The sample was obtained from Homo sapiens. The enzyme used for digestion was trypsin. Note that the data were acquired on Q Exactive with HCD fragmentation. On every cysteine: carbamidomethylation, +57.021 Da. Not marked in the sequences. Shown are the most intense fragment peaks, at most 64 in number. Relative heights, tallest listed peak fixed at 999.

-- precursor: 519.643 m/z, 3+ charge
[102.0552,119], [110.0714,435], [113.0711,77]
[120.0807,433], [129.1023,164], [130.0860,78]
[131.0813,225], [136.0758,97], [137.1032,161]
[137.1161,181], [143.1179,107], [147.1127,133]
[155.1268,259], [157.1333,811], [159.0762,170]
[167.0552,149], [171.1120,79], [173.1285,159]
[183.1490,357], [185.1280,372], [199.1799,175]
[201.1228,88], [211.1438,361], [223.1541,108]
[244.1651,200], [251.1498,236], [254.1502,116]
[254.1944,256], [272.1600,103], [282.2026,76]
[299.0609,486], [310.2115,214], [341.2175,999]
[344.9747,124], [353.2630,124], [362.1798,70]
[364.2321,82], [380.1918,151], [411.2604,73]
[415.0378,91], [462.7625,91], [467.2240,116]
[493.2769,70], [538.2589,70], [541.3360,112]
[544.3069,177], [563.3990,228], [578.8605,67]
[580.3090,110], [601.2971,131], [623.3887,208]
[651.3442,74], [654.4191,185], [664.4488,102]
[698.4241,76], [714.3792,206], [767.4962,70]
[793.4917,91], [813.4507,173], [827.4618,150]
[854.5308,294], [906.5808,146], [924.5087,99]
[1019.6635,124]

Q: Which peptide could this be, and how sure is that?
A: ASELHLLETPLVVK(+8)
Conf.: 99%

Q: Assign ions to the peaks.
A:
immonium E: 102.0552
immonium H: 110.0714
a2: 131.0813
y1-H2O: 137.1161
y1: 155.1268
b2: 159.0762
y2: 254.1944
y5(2+): 282.2026
int PLV: 310.2115
y3: 353.2630
int ELH-H2O: 362.1798
int LHL: 364.2321
int ELH: 380.1918
int TPLV: 411.2604
int SELH: 467.2240
int ELHL: 493.2769
b5: 538.2589
y5: 563.3990
y10(2+): 578.8605
b6: 651.3442
y6: 664.4488
y7: 793.4917
y8: 906.5808
y9: 1019.6635

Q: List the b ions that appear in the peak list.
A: b2, b5 and b6.

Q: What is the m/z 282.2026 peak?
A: The ion observed at m/z 282.2026 is y5(2+). It represents the last 5 residues (PLVVK), charge 2+.

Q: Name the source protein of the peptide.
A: Protein ELYS (AHCTF1, Q8WYP5), residues 1167 to 1180.